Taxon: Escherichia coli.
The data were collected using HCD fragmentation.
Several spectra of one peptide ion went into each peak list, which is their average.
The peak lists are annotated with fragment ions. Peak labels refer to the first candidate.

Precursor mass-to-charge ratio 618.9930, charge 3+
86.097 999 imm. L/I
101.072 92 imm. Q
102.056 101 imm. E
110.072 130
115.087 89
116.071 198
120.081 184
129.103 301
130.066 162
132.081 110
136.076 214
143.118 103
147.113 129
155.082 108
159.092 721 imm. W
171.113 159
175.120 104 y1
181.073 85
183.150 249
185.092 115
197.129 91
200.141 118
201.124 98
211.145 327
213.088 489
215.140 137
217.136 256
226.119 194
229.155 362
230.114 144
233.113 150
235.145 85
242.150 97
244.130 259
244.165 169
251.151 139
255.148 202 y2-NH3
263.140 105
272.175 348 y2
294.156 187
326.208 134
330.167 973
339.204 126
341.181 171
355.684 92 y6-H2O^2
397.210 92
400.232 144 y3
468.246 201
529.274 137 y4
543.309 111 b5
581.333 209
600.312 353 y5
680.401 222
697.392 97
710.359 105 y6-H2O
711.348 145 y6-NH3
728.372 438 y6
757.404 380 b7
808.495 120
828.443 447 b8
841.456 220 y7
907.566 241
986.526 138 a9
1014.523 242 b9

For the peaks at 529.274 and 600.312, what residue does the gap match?
The step is 71.038; alanine (A) has residue mass 71.037 and matches it.

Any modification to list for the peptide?
No modification to report.

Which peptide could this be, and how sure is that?
RAMIAVDAWLQAEQPR
Confidence in the match: 99%